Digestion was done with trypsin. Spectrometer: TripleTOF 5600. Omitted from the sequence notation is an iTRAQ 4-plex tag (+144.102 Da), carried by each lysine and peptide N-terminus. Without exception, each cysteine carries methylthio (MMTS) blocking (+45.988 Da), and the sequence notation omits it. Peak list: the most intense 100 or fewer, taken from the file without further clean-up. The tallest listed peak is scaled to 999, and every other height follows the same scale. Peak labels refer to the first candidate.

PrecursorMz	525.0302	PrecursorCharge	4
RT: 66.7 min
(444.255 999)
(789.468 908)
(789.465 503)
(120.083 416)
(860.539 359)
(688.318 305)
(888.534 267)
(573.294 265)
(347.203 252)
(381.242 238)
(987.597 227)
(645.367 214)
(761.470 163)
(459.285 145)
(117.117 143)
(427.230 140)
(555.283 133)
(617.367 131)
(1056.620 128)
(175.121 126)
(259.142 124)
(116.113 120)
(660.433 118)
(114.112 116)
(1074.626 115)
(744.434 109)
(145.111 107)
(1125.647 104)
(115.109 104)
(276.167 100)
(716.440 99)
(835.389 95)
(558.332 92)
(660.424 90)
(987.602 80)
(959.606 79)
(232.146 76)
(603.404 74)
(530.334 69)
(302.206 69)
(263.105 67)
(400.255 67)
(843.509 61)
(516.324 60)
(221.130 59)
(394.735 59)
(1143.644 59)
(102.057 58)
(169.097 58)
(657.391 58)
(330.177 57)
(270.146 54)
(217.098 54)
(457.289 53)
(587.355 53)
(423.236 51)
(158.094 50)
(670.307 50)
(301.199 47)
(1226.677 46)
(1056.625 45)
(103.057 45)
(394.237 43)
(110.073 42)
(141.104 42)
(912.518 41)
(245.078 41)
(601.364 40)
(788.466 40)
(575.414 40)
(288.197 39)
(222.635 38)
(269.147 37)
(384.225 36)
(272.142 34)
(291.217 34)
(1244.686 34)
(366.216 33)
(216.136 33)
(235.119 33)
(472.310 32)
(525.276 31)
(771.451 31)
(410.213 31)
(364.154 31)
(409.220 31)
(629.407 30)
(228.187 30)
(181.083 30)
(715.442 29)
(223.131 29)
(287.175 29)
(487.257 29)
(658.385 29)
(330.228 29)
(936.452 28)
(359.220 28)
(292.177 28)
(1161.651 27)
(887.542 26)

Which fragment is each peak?
175.121 is y(1) +R, 276.167 is y(2) +T, 347.203 is y(3) +A, 444.255 is y(4) +P, 222.635 is y(4) 2+, 573.294 is y(5) +E, 688.318 is y(6) +D, 835.389 is y(7) +F, 936.452 is y(8) +T, 232.146 is b(1) +S, 603.404 is b(3) +VK, 302.206 is b(3) 2+, 660.424 is b(4) +G, 789.468 is b(5) +E, 888.534 is b(6) +V, 987.602 is b(7) +V, 1074.626 is b(8) +S, 1161.651 is b(9) +S, 158.094 is y(1)-NH3, 259.142 is y(2)-NH3, 330.177 is y(3)-NH3, 427.230 is y(4)-NH3, 555.283 is y(5)-H2O, 670.307 is y(6)-H2O, 771.451 is b(5)-H2O, 1056.625 is b(8)-H2O, 1143.644 is b(9)-H2O, 1244.686 is b(10)-H2O, 575.414 is a(3), 761.470 is a(5), 860.539 is a(6), 959.606 is a(7), 169.097 is int PA, 245.078 is int DE, 270.146 is int PAT, 558.332 is int VKGE, 120.083 is immonium F, 114.112 is reporter, 115.109 is reporter, 116.113 is reporter, 117.117 is reporter

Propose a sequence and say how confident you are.
  SVKGEVVSSTFDEPATR (secure, 99%)

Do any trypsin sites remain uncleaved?
Count: 1. Location: after K3.

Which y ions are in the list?
y1, y2, y3, y4, y5, y6, y7 and y8.